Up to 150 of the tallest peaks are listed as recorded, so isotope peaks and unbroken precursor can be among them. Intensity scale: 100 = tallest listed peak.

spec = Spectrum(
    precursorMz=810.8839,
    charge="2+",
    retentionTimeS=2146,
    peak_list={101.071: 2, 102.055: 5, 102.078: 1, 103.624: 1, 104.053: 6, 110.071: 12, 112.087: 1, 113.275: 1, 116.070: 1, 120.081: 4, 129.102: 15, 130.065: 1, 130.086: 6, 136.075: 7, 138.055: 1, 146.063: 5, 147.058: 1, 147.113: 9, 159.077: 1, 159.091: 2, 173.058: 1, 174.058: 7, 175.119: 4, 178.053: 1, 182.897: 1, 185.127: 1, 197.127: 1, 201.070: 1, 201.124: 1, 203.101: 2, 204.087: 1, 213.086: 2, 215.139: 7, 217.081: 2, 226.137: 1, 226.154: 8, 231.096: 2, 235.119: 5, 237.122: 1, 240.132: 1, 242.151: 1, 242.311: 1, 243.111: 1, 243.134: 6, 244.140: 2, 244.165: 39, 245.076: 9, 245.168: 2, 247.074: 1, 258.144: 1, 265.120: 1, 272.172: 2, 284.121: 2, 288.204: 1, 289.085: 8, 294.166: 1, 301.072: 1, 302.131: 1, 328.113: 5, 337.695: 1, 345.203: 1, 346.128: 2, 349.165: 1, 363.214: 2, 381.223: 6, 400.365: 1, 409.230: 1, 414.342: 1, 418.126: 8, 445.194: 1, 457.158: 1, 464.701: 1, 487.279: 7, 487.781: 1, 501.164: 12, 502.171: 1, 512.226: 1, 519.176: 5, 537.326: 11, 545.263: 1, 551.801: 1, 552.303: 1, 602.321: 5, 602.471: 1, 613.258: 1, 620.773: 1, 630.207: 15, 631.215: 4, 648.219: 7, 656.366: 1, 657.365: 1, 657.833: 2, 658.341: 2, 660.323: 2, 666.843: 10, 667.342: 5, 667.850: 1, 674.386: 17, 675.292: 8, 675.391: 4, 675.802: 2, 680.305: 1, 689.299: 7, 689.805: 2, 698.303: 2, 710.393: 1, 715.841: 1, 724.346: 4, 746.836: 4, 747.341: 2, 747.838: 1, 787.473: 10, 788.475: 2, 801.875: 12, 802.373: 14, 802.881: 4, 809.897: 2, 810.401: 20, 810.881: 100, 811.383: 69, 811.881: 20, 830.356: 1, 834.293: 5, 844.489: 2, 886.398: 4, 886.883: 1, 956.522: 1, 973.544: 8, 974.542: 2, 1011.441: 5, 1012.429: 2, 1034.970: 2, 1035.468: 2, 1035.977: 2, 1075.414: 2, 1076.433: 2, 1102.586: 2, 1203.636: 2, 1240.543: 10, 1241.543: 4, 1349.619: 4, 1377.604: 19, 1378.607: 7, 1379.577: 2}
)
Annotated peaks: 810.881: prec^2 | 811.383: prec^2 iso1 | 244.165: y2 | 811.881: prec^2 iso2 | 1377.604: b10 | 674.386: y5 | 630.207: b5-H2O | 129.102: y1-H2O | 802.373: prec-NH3^2 | 110.071: imm(H) | 501.164: b4-H2O | 801.875: prec-H2O^2 | 537.326: y4 | 787.473: y6 | 666.843: y10^2 | 1240.543: b9 | 147.113: y1 | 245.076: int. DE | 226.154: y2-H2O | 418.126: b3 | 289.085: b2 | 973.544: y7 | 487.279: y7^2 | 1378.607: b10 iso1 | 689.299: b10^2 | 174.058: b1 | 648.219: b5 | 130.086: y1-NH3 | 381.223: y3 | 104.053: imm(M) | 602.321: y9^2 | 519.176: b4 | 235.119: int. HP | 667.342: y10^2 iso1 | 834.293: b6 | 146.063: a1 | 102.055: imm(E) | 724.346: y11^2 | 675.391: y5 iso1 | 1241.543: b9 iso1 | 802.881: prec-NH3^2 iso1 | 631.215: b5-H2O iso1 | 689.805: b10^2 iso1 | 159.091: imm(W) | 974.542: y7 iso1 | 245.168: y2 iso1 | 657.833: y10-H2O^2 | 1102.586: y8 | 213.086: int. ET-H2O | 1203.636: y9 | 203.101: int. ET-CO | 788.475: y6 iso1 | 217.081: int. DE-CO | 363.214: y3-H2O | 231.096: int. ET | 620.773: b9^2 | 294.166: int. HR | 487.781: y7^2 iso1 | 715.841: y11-NH3^2 | 680.305: b10-H2O^2 | 667.850: y10^2 iso2 | 551.801: y8^2 | 956.522: y7-NH3 | 502.171: b4-H2O iso1 | 552.303: y8^2 iso1 | 112.087: imm(R-NH3)
First choice: [Acetyl]-MDETEWIHRHPK, almost certain, 99%
Mods: acetylation on the N-terminus
Molecular formula: C71H105N21O21S
Precursor error: +1.1 ppm
Share of listed intensity explained: 77%
Bond coverage: 11 of 11
Source protein: Fascin-3 (FSCN3, Q9NQT6)
Protein positions: 1-12
Taxon: Homo sapiens
Residues the ladder does not order: none

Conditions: This one is from Homo sapiens. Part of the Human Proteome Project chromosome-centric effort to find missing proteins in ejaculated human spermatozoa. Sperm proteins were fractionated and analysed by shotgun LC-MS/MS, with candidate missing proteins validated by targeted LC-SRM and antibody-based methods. Recorded for this sample: material: ejaculated spermatozoa. For digestion, trypsin was used. Dissociation method: HCD.